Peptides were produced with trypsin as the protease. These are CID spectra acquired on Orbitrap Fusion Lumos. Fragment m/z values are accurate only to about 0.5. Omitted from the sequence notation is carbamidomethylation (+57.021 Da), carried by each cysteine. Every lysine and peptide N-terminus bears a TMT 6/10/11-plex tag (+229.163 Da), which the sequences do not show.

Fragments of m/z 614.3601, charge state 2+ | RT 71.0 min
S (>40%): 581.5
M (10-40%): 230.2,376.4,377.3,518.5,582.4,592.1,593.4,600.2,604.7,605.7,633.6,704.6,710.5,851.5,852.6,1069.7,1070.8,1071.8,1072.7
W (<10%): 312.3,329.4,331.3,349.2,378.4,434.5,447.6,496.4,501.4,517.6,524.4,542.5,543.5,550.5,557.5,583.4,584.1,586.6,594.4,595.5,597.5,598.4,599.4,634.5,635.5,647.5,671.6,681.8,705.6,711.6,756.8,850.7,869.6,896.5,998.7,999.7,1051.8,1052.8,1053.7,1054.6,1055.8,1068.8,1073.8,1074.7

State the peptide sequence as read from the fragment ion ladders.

Precursor at m/z 614.3601 and 2+, hence neutral mass 1226.706 Da.

y series, C-terminal end first, starting from the mass of water plus a proton (19.018):
y1 376.4: +357.4 = K(+229.16)
y2 447.6: +71.2 = A
y3 518.5: +70.9 = A
y4 647.5: +129.0 = E
y5 704.6: +57.1 = G
y6 851.5: +146.9 = F
Subtracting the last y ion from MH+: 376.2 = F with the terminal +229.16

b series read N-terminus first; origin at a proton (1.007):
b1 377.3: +376.3 = F with the terminal +229.16
b2 524.4: +147.1 = F
b3 581.5: +57.1 = G
b4 710.5: +129.0 = E
From the last b ion up to MH+ less water: 499.2 = a stretch that the mass alone does not identify

So the match is FFGEAAK, and its mass works out to 1226.707 Da.

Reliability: secure
Assignments: 376.4 -> y1, 377.3 -> b1, 378.4 -> b1 iso1, 447.6 -> y2, 496.4 -> a2, 501.4 -> y3-NH3, 518.5 -> y3, 524.4 -> b2, 581.5 -> b3, 582.4 -> b3 iso1, 605.7 -> precursor-H2O++, 647.5 -> y4, 704.6 -> y5, 705.6 -> y5 iso1, 710.5 -> b4, 711.6 -> b4 iso1, 851.5 -> y6